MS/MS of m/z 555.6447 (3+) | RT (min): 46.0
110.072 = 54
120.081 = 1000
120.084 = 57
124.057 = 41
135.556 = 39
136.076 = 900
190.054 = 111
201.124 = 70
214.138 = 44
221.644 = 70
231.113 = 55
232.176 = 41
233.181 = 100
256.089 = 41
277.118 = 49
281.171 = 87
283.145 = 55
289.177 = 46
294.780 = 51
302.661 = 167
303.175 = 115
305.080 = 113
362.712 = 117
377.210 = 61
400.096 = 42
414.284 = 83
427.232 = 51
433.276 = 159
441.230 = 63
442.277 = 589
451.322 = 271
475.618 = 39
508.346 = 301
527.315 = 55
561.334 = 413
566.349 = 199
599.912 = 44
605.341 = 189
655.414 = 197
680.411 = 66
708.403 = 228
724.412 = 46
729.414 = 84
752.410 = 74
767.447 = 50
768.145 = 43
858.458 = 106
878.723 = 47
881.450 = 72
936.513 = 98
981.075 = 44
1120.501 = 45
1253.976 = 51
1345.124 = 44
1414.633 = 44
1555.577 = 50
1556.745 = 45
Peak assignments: 451.322 [y(1) +K[TMTpro]] | 566.349 [y(2) +D] | 729.414 [y(3) +Y] | 858.458 [y(4) +E] | 433.276 [b(1) +[TMTpro]-Q] | 561.334 [b(2) +Q] | 708.403 [b(3) +F] | 936.513 [b(5) +VE] | 680.411 [a(3)] | 120.081 [Imm-F] | 136.076 [Imm-Y]
Potential peptides:
- [TMTpro]-QQFVEYDK[TMTpro] (confidence 99%)
Modifications: a TMTpro tag on the N-terminus and a TMTpro tag on K8
Molecular formula: C64[13C]14H119N13[15N]4O22
Monoisotopic mass: 1663.9067 Da
Matched intensity: 48%
Bond coverage: 7 of 7
From protein: Reticulocalbin-2 (Rcn2, Q8BP92)
Residues: 107-114
Organism: Mus musculus

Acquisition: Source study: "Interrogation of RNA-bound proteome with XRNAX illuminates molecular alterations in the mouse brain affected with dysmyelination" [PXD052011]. In terms of species, the sample is from Mus musculus. Sample details: material: whole brain. Peptides were generated by digestion with trypsin. Note that the data were acquired on Q Exactive HF-X with HCD fragmentation.